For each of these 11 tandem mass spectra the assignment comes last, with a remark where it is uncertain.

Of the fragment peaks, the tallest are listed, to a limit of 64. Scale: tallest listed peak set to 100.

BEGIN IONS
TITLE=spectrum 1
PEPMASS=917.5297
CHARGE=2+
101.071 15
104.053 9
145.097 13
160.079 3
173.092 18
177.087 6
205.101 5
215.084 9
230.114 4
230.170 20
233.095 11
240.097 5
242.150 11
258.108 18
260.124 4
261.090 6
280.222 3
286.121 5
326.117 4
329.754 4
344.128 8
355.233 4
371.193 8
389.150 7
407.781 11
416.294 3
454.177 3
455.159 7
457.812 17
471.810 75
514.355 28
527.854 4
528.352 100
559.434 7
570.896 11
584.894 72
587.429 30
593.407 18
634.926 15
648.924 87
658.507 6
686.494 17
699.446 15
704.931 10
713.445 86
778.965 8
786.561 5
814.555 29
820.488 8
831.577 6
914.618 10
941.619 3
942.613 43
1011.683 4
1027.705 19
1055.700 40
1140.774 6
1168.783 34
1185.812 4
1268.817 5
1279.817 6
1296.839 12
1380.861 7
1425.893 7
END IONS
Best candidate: (tmt)-K(tmt)VQQLLQEMTAS (confidence 99%)
Calculated mass: 1833.0436 Da | Intensity explained: 66% | Order not fixed by the main ion series: A11-S12
Annotated peaks: {"y2": 177.09, "b1": 587.43, "b2": 686.49, "b3": 814.56, "b4": 942.61, "b5": 1055.70, "b6": 1168.78, "b6(2+)": 584.89, "b7": 1296.84, "b7(2+)": 648.92, "b8": 1425.89, "b8(2+)": 713.45, "b9(2+)": 778.97, "y3-H2O": 260.12, "b7-NH3": 1279.82, "b8-NH3(2+)": 704.93, "b10-H2O(2+)": 820.49, "a1": 559.43, "a2": 658.51, "a3": 786.56, "a4": 914.62, "a5": 1027.71, "int. TA-CO": 145.10, "int. TA": 173.09, "int. MT-CO": 205.10, "int. MT-H2O": 215.08, "int. QE-CO": 230.11, "int. MT": 233.10, "int. QE-H2O": 240.10, "int. QL": 242.15, "int. QE": 258.11, "int. EM": 261.09, "int. QLL": 355.23, "int. LQE": 371.19, "int. QEM": 389.15, "imm(Q)": 101.07, "imm(M)": 104.05, "cleaved tag": 230.17}

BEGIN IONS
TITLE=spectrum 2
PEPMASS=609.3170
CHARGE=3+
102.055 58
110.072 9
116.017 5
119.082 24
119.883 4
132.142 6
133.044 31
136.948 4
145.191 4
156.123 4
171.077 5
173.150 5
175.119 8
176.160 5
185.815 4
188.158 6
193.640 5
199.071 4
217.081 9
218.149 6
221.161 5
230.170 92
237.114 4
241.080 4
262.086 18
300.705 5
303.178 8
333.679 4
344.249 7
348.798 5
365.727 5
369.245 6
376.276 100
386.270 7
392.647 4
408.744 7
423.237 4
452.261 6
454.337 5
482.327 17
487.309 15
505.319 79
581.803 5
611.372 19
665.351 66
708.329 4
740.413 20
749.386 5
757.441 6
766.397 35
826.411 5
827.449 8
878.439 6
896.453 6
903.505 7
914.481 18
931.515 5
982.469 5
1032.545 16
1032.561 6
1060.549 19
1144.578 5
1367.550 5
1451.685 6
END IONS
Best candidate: (tmt)-RIEESSETC(cam)EK(tmt) (confidence 99%)
Calculated mass: 1824.9293 Da | Intensity explained: 73% | Order not fixed by the main ion series: I2-E4
Annotated peaks: {"y1": 376.28, "y2": 505.32, "y3": 665.35, "y4": 766.40, "y6": 982.47, "b1": 386.27, "b1(2+)": 193.64, "b4": 757.44, "b6": 931.52, "b7": 1060.55, "y2-H2O": 487.31, "b2-NH3": 482.33, "b3-NH3": 611.37, "b4-NH3": 740.41, "b5-NH3": 827.45, "b6-NH3": 914.48, "b8-NH3": 1144.58, "a6": 903.51, "int. ES-H2O": 199.07, "int. ES": 217.08, "int. TC(cam)": 262.09, "imm(E)": 102.06, "imm(C(cam))": 133.04, "cleaved tag": 230.17}

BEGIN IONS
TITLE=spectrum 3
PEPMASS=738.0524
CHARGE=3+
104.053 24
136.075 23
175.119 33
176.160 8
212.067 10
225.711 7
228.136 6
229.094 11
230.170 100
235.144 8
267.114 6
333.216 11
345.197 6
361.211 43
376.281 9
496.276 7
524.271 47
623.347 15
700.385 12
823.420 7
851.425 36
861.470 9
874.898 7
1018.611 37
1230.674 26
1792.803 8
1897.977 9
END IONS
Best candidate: (tmt)-MYVNNMPDLNVC(cam)K(tmt)R (confidence 95%)
Calculated mass: 2211.1368 Da | Intensity explained: 80% | Order not fixed by the main ion series: P7-D8, L9-K13
Annotated peaks: {"y1": 175.12, "y6": 1018.61, "y8": 1230.67, "b1": 361.21, "b2": 524.27, "b3": 623.35, "b5": 851.43, "a1": 333.22, "a2": 496.28, "int. LN": 228.14, "int. NN": 229.09, "imm(M)": 104.05, "imm(Y)": 136.08, "cleaved tag": 230.17}

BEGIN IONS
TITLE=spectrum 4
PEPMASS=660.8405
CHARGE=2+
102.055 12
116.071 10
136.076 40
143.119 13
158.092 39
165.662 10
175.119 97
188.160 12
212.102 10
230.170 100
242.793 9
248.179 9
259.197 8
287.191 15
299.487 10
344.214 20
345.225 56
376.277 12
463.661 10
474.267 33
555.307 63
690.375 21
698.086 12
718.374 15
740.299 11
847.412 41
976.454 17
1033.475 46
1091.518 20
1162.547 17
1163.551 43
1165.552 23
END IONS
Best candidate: no peptide assigned

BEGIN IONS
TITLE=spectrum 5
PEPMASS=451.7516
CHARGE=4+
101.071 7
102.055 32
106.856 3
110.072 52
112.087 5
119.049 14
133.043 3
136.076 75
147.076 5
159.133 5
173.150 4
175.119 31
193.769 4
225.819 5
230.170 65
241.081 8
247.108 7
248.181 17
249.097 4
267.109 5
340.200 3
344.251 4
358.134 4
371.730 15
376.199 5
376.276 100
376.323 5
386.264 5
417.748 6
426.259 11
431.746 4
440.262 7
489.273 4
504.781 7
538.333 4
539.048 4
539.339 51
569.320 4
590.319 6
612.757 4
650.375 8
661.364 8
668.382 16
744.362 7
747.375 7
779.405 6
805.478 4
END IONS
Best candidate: (tmt)-RRAEHEQEYK(tmt) (confidence 95%)
Calculated mass: 1802.9793 Da | Intensity explained: 68% | Order not fixed by the main ion series: R1-E4
Annotated peaks: {"y1": 376.28, "y2": 539.34, "y3": 668.38, "b4(2+)": 371.73, "b5(2+)": 440.26, "b6(2+)": 504.78, "y3-H2O": 650.38, "b5-NH3(2+)": 431.75, "int. EH-H2O": 249.10, "int. EH": 267.11, "imm(Q)": 101.07, "imm(E)": 102.06, "imm(H)": 110.07, "imm(R-NH3)": 112.09, "imm(Y)": 136.08, "cleaved tag": 230.17}

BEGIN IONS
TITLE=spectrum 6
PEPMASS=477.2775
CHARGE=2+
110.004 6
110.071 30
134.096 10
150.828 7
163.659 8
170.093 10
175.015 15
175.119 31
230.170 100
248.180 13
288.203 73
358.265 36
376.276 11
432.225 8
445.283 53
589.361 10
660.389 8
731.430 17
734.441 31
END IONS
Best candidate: unidentified

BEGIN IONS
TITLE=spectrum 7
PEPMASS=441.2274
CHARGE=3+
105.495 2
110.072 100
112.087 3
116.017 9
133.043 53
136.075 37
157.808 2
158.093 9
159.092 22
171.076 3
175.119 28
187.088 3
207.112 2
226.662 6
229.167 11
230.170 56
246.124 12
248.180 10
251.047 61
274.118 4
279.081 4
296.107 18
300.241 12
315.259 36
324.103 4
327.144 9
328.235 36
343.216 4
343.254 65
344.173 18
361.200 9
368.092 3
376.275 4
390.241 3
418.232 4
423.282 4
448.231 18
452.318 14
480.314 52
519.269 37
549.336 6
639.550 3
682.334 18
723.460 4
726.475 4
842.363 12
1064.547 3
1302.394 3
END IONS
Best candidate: (tmt)-LHC(cam)YASWR (confidence 99%)
Calculated mass: 1320.6600 Da | Intensity explained: 75% | Order not fixed by the main ion series: none
Annotated peaks: {"y1": 175.12, "y2": 361.20, "y3": 448.23, "y4": 519.27, "y5": 682.33, "y6": 842.36, "y7(3+)": 327.14, "b1": 343.25, "b2": 480.31, "y1-NH3": 158.09, "y2-NH3": 344.17, "a1": 315.26, "a2": 452.32, "int. SW-CO": 246.12, "int. SW": 274.12, "int. C(cam)Y-CO": 296.11, "int. C(cam)Y": 324.10, "imm(H)": 110.07, "imm(R-NH3)": 112.09, "imm(C(cam))": 133.04, "imm(Y)": 136.08, "imm(W)": 159.09, "cleaved tag": 230.17}

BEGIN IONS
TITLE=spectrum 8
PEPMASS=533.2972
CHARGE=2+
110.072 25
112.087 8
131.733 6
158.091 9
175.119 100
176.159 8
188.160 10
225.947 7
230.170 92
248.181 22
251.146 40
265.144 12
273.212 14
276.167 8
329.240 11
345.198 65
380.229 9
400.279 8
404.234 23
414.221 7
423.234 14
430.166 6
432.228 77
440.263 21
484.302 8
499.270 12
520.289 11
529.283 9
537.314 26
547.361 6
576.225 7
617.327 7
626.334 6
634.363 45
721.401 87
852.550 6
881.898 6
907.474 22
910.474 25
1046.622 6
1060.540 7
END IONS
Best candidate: (tmt)-DSPPPPAR (confidence 85%)
Calculated mass: 1064.5817 Da | Intensity explained: 67% | Order not fixed by the main ion series: P5-A7
Annotated peaks: {"y1": 175.12, "y4": 440.26, "y5": 537.31, "y6": 634.36, "y7": 721.40, "b1": 345.20, "b2": 432.23, "b3": 529.28, "b4": 626.33, "y1-NH3": 158.09, "y4-NH3": 423.23, "y5-NH3": 520.29, "b2-H2O": 414.22, "a2": 404.23, "imm(R-NH3)": 112.09, "cleaved tag": 230.17}

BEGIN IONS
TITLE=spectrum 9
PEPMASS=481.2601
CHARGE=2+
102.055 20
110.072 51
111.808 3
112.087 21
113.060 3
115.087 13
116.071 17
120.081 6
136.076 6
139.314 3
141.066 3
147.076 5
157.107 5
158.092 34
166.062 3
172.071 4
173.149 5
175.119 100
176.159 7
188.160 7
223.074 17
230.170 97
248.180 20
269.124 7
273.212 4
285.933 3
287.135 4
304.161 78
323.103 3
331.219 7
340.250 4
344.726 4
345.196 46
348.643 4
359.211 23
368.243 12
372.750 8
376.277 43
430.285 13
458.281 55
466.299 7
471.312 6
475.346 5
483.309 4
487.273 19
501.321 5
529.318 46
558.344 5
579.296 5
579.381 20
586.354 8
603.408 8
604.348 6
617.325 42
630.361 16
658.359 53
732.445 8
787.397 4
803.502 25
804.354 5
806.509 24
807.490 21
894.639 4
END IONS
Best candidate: unknown

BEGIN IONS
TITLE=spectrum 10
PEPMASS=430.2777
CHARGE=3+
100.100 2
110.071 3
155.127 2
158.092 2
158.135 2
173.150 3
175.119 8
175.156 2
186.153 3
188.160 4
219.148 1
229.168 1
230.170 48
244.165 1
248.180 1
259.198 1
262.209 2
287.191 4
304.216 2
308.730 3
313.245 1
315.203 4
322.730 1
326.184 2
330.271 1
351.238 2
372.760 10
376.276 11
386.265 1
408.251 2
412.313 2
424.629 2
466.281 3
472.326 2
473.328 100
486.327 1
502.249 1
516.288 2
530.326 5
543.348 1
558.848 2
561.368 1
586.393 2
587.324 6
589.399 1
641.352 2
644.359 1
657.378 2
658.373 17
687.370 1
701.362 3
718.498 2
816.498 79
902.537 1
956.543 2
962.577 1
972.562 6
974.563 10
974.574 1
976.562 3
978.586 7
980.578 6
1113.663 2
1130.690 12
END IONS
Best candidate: unassigned

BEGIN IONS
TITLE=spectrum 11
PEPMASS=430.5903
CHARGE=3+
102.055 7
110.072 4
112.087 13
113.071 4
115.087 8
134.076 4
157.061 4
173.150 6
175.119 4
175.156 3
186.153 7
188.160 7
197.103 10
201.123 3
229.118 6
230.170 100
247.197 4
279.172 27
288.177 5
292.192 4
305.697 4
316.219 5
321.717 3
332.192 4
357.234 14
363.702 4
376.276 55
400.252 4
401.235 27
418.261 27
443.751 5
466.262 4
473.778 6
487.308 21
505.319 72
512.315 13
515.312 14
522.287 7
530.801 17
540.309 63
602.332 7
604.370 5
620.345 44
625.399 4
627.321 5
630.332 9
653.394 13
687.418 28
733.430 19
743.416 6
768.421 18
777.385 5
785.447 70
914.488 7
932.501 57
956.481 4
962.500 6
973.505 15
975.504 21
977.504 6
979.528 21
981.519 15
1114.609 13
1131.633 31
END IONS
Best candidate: (tmt)-NGRLDEK(tmt) (confidence 95%)
Calculated mass: 1288.7505 Da | Intensity explained: 57% | Order not fixed by the main ion series: none
Annotated peaks: {"y1": 376.28, "y2": 505.32, "y3": 620.35, "y4": 733.43, "y6(2+)": 473.78, "b2": 401.24, "b3(2+)": 279.17, "b5": 785.45, "b6": 914.49, "y2-H2O": 487.31, "y3-H2O": 602.33, "b3-NH3": 540.31, "b4-NH3": 653.39, "b5-NH3": 768.42, "a1": 316.22, "int. LD-CO": 201.12, "int. LD": 229.12, "imm(E)": 102.06, "imm(R-NH3)": 112.09, "cleaved tag": 230.17}

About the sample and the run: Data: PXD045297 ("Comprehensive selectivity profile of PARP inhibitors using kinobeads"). Origin (species): Homo sapiens. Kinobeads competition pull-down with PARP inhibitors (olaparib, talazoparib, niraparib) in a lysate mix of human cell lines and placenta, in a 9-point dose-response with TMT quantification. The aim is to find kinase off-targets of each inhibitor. Proteolysis was carried out with trypsin.